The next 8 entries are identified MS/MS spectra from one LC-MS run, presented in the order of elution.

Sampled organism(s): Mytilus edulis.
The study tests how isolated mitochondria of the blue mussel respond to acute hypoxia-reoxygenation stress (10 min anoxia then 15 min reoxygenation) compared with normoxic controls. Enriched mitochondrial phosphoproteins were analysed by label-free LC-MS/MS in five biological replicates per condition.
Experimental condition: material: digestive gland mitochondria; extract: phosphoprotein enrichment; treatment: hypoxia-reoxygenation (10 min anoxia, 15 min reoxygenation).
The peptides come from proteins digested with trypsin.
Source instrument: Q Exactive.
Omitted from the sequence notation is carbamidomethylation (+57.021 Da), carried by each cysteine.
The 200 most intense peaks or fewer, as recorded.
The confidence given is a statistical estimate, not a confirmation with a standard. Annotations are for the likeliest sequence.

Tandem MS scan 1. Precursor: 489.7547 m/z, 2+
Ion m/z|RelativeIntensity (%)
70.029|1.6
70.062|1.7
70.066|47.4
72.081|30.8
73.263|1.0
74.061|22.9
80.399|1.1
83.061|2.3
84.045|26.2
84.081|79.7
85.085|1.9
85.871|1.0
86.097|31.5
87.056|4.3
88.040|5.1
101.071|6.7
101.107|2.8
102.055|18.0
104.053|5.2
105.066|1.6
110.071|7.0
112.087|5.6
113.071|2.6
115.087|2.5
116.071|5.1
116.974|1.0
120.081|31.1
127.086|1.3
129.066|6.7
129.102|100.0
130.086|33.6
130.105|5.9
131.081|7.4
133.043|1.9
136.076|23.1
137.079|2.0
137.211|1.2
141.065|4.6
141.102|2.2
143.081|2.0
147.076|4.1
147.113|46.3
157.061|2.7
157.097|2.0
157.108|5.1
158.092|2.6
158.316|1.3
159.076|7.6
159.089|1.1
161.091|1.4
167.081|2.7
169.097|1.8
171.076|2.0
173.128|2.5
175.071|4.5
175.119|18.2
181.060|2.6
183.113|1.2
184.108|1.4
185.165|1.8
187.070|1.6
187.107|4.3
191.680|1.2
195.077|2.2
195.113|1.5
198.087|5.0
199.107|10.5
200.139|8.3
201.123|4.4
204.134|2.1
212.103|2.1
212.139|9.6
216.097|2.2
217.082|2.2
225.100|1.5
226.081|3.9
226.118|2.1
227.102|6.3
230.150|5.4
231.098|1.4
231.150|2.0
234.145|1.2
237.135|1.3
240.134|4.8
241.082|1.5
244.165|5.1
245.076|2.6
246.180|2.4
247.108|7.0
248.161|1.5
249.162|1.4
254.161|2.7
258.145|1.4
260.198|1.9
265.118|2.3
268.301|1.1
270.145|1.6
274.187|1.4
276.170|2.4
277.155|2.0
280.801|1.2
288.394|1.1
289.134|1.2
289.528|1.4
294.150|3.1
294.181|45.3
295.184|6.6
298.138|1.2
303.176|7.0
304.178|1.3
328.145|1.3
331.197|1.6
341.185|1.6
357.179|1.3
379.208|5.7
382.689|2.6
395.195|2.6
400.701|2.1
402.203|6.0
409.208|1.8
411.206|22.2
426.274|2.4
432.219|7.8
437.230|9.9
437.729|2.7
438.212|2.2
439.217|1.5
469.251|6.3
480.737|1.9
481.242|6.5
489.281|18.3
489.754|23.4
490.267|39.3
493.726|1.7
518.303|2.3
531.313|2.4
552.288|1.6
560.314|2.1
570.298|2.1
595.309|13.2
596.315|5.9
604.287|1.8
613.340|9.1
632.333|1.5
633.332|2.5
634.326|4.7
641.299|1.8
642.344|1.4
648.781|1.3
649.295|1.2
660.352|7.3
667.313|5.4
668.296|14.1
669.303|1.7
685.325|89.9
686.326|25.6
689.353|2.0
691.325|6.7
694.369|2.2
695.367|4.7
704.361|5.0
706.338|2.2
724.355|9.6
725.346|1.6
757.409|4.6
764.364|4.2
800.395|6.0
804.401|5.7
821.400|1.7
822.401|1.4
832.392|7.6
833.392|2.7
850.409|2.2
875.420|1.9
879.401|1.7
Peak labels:
ion	m/z
y1 +K	147.113
y2 +F	294.181
y3 +D	409.208
y6 +SQT	725.346
b2 +RP	254.161
b4 +SQ	469.251
b5 +T	570.298
b6 +D	685.325
b7 +F	832.392
y1-H2O	129.102
y1-NH3	130.086
y2-H2O	276.170
y2-NH3	277.155
b2-NH3	237.135
b5-H2O	552.288
b6-H2O	667.313
b6-NH3	668.296
a7	804.401
precursor-NH3^2+	481.242
precursor^2+	489.754
immonium P	70.066
immonium T	74.061
immonium Q-NH3	84.045
immonium K-NH3	84.081
immonium D	88.040
immonium Q	101.071
immonium K	101.107
immonium R-NH3	112.087
immonium F	120.081
immonium K-NH3 M+1	85.085
y1-H2O M+1	130.105
y2 M+1	295.184
b6-NH3 M+1	669.303
b6 M+1	686.326
b7 M+1	833.392
Match: RPSQTDFK
Confidence: almost certain
Not ruled out: none
Modifications: none
Precursor neutral mass: 977.495 Da

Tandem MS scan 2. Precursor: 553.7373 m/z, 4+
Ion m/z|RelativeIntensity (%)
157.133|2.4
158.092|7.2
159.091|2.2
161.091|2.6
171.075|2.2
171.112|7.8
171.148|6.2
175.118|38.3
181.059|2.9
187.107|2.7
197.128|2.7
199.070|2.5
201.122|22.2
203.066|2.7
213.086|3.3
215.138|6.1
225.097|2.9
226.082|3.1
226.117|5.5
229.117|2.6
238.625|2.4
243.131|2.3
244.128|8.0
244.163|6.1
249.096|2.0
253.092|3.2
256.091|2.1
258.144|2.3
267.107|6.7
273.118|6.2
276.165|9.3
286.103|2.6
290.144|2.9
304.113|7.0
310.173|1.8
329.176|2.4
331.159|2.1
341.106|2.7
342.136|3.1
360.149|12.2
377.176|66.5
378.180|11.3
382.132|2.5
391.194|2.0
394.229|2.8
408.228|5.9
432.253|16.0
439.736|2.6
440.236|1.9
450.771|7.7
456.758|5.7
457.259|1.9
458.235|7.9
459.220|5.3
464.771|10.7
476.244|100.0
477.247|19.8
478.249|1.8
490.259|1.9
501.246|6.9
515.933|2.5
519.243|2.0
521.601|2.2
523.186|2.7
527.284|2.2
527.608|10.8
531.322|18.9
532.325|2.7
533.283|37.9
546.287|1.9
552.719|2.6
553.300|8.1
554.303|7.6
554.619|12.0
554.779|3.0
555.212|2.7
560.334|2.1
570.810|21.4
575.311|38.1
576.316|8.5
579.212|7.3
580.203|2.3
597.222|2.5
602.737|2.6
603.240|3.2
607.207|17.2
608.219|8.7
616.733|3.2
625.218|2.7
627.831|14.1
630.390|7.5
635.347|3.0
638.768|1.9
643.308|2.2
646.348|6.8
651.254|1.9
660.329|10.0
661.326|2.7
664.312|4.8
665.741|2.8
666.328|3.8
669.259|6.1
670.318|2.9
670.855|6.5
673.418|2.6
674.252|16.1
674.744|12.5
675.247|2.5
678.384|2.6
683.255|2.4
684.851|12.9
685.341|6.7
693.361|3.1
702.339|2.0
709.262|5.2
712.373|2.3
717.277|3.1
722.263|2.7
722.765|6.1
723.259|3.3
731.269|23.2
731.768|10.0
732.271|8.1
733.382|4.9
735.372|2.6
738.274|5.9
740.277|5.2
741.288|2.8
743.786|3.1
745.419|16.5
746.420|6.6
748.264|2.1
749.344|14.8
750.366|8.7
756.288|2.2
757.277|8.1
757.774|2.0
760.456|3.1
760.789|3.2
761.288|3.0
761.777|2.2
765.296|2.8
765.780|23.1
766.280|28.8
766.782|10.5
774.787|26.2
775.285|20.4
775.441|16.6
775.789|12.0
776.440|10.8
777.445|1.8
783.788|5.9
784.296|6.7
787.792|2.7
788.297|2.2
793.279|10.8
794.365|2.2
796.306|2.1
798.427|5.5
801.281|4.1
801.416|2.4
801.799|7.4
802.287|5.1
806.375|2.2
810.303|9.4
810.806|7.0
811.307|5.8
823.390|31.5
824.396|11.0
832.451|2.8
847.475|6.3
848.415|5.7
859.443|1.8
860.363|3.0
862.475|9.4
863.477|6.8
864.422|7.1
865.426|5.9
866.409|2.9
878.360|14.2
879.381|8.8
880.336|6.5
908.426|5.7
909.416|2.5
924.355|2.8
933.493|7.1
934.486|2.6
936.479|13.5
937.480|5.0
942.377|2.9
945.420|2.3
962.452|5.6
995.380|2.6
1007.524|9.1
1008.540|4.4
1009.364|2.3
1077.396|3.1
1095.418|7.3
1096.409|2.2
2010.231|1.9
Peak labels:
ion	m/z
y1 +R	175.118
y2 +D	290.144
y3 +S	377.176
y4 +V	476.244
y4^2+	238.625
y5 +V	575.311
y6 +A	646.348
y7 +S	733.382
y9 +DN	962.452
y14^2+	794.365
b5	625.218
b11^2+	683.255
b12^2+ +N	740.277
b13^2+ +S	783.788
y1-NH3	158.092
y2-NH3	273.118
y3-NH3	360.149
y4-H2O	458.235
y4-NH3	459.220
y9-NH3	945.420
b2-H2O	226.082
b3-H2O	341.106
b5-H2O	607.207
b6-H2O	793.279
b8-NH3	1009.364
b10-H2O^2+	616.733
b11-H2O^2+	674.252
b11-NH3^2+	674.744
b12-H2O^2+	731.269
b13-H2O^2+	774.787
b14-H2O^2+	810.303
a5	597.222
internal-AV	171.112
internal-VS	187.107
internal-SD	203.066
internal-SH	225.097
internal-EH-H2O	249.096
internal-HD	253.092
internal-SAV	258.144
internal-EH	267.107
internal-DEH	382.132
immonium W	159.091
y3 M+1	378.180
y4 M+1	477.247
y4 M+2	478.249
y5 M+1	576.316
b11-NH3^2+ M+1	675.247
b12-H2O^2+ M+1	731.768
b12-H2O^2+ M+2	732.271
b13-H2O^2+ M+1	775.285
b13-H2O^2+ M+2	775.789
b13^2+ M+1	784.296
b14-H2O^2+ M+1	810.806
b14-H2O^2+ M+2	811.307
Match: ENDEHWSQSHDNSAVVSDR
Confidence: highly likely
Not ruled out: none
Modifications: none
Precursor neutral mass: 2210.920 Da

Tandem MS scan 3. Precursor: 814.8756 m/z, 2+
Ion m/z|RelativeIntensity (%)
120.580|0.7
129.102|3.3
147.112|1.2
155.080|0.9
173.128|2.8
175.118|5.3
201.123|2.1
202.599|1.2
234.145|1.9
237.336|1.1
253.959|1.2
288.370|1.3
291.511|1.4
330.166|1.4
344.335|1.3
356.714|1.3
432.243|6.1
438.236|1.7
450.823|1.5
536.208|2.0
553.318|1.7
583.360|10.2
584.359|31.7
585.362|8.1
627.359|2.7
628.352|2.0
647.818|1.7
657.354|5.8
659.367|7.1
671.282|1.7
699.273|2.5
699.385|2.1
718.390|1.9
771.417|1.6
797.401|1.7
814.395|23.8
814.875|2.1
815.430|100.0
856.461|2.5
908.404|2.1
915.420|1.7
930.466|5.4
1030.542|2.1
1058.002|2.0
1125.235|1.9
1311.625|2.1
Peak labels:
ion	m/z
y1 +K	147.112
y2 +S	234.145
y4 +PT	432.243
y7 +GPA	657.354
y9 +CI	930.466
b6	699.273
y1-H2O	129.102
b2-CH4SO	155.080
b5-CH4SO	536.208
a6	671.282
precursor^2+	814.875
Match: M(+15.99)ADEHVCIGPAPTSK
Confidence: highly likely
Not ruled out: none
Modifications: oxidation on M1
Precursor neutral mass: 1627.737 Da

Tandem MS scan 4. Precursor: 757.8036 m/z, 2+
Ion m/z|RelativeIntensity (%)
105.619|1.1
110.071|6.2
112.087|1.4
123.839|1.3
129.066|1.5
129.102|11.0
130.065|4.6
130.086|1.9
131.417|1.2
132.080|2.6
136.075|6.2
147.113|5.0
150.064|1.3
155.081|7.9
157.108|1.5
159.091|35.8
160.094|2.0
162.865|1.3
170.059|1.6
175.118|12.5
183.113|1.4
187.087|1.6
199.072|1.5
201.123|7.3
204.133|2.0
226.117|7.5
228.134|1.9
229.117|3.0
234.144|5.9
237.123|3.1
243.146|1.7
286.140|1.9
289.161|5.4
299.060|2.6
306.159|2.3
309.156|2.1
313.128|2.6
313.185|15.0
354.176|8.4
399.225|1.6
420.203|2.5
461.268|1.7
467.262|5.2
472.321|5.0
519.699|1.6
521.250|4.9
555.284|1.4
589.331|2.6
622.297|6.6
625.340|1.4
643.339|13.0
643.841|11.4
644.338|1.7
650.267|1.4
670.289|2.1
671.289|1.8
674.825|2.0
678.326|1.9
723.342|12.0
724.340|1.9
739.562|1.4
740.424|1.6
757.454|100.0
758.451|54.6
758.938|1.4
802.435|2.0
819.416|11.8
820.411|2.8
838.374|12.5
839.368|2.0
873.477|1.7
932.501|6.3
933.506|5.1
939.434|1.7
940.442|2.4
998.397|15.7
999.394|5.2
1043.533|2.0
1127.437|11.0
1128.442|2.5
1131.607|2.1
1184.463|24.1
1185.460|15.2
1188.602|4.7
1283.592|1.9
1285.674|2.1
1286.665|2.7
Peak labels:
ion	m/z
y1 +R	175.118
y2 +M	306.159
y3 +N	420.203
y4 +T	521.250
y5 +T	622.297
y6 +T	723.342
y7 +D	838.374
y8 +C	998.397
y9 +E	1127.437
y10 +G	1184.463
y1-H2O	157.108
b3-H2O	313.128
immonium R-NH3	112.087
immonium W	159.091
immonium W M+1	160.094
y6 M+1	724.340
y8 M+1	999.394
y9 M+1	1128.442
y10 M+1	1185.460
Match: GSWGECDTTTNMR
Confidence: almost certain
Not ruled out: none
Modifications: only the fixed ones
Precursor neutral mass: 1513.593 Da

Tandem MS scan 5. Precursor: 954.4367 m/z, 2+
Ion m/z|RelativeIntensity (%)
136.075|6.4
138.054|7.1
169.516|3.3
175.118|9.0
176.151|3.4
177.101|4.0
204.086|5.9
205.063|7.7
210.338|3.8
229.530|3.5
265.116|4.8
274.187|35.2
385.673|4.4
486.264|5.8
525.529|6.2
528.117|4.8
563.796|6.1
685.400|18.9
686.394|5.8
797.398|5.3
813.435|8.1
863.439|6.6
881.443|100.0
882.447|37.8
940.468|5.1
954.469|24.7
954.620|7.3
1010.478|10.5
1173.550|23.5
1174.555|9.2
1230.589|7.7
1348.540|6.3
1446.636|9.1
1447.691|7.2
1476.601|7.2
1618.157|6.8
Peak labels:
ion	m/z
y1 +R	175.118
y2 +V	274.187
y4 +PD	486.264
y8	881.443
y9 +E	1010.478
y10 +Y	1173.550
y13 +DSA	1446.636
y8-H2O	863.439
a2	177.101
immonium Y	136.075
y8 M+1	882.447
y10 M+1	1174.555
Match: GFTGVDSAYEPPSNPDVR
Confidence: highly likely
Not ruled out: none
Modifications: none
Precursor neutral mass: 1906.859 Da

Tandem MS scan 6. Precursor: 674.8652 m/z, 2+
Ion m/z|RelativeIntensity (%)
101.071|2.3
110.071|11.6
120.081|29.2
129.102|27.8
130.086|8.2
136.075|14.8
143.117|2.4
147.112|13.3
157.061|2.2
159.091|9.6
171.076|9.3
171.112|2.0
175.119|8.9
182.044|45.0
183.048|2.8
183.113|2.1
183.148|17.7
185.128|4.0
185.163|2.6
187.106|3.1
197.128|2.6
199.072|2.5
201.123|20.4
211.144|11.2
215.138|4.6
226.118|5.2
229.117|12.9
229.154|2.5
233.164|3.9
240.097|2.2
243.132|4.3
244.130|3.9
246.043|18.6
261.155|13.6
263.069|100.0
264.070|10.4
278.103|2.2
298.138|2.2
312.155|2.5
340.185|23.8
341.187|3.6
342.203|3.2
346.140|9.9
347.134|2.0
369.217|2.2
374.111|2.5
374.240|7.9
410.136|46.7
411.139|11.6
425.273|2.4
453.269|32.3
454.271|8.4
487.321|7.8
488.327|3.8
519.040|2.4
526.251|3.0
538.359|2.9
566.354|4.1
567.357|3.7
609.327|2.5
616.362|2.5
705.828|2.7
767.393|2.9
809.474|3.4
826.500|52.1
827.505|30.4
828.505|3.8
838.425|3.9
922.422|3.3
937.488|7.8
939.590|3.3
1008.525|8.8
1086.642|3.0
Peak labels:
ion	m/z
y1 +K	147.112
y2 +N	261.155
y3 +L	374.240
y4 +L	487.321
y5 +E	616.362
y7 +PI	826.500
y8 +I	939.590
y9 +F	1086.642
b2 +DM(+15.99)	263.069
b3 +F	410.136
y1-H2O	129.102
y1-NH3	130.086
y2-NH3	244.130
y7-NH3	809.474
b2-CH4SO	199.072
b3-CH4SO	346.140
internal-IP-CO	183.148
internal-IP	211.144
internal-IE-CO	215.138
internal-IE	243.132
internal-PIE	340.185
internal-IPIE	453.269
internal-PIELL	566.354
immonium F	120.081
b2 M+1	264.070
internal-PIE M+1	341.187
b3 M+1	411.139
internal-IPIE M+1	454.271
y4 M+1	488.327
y7 M+1	827.505
y7 M+2	828.505
Match: DM(+15.99)FIPIELLNK
Confidence: almost certain
Not ruled out: none
Modifications: oxidation on M2
Precursor neutral mass: 1347.716 Da

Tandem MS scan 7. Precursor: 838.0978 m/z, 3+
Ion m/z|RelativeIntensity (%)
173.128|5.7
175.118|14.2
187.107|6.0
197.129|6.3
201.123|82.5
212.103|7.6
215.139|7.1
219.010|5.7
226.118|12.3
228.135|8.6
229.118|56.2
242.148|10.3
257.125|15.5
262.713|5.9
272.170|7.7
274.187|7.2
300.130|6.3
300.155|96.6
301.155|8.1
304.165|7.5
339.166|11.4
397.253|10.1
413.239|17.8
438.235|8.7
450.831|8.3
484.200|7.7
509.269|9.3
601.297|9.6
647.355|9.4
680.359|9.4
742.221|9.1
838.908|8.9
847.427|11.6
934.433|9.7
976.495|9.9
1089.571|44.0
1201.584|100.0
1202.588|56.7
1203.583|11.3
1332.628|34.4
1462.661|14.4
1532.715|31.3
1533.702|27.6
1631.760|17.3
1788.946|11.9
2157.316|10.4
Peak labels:
ion	m/z
y3 +HIK	397.253
y5 +SY	647.355
y7 +EA	847.427
y10 +PQE	1201.584
y10^2+	601.297
y11 +M	1332.628
y13 +AE	1532.715
y14 +V	1631.760
b2 +DI	229.118
b3 +A	300.155
b4 +L	413.239
a2	201.123
internal-PQ	226.118
internal-QV	228.135
internal-LQ	242.148
internal-QQ	257.125
internal-PQEE	484.200
y10 M+1	1202.588
y10 M+2	1203.583
Match: DIALLQQVVAEMPQEEASYHIK
Confidence: highly likely
Not ruled out: none
Modifications: none
Precursor neutral mass: 2511.272 Da

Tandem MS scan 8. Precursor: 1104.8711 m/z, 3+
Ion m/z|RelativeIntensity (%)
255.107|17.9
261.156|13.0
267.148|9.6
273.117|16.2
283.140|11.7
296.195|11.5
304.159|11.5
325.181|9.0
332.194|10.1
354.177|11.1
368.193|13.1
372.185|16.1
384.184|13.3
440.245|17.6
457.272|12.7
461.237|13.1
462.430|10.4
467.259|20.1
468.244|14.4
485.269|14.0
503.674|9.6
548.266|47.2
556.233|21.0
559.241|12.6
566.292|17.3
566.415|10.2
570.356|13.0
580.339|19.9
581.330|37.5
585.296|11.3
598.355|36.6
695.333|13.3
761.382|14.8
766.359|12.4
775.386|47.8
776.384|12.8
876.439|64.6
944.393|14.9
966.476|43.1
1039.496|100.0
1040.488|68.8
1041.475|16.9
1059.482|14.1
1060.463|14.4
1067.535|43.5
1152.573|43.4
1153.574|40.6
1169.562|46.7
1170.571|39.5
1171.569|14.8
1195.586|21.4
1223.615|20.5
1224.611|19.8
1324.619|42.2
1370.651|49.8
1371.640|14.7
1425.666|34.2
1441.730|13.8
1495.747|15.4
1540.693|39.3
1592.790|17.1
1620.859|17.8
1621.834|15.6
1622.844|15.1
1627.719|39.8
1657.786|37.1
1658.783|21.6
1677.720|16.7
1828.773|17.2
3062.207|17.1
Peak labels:
ion	m/z
y2 +NK	261.156
y3 +A	332.194
y4 +E	461.237
y5 +S	548.266
y7 +NL	775.386
y8 +T	876.439
y9 +Y	1039.496
y10 +I	1152.573
y11 +A	1223.615
y12 +M(+15.99)	1370.651
b3 +GNT	273.117
b4 +V	372.185
b5 +L	485.269
b6 +L	598.355
y15-CH4SO	1592.790
b3-H2O	255.107
b4-H2O	354.177
b5-H2O	467.259
b5-NH3	468.244
b6-H2O	580.339
b6-NH3	581.330
b16-NH3	1540.693
a5	457.272
a6	570.356
internal-PAN	283.140
internal-PANT	384.184
internal-PANTGD	556.233
y7 M+1	776.384
y10 M+1	1153.574
y11 M+1	1224.611
Match: GNTVLLPANTGDVSSMVSQAM(+15.99)AIYTNLSEANK
Confidence: highly likely
Not ruled out: none
Modifications: oxidation on M21
Precursor neutral mass: 3311.591 Da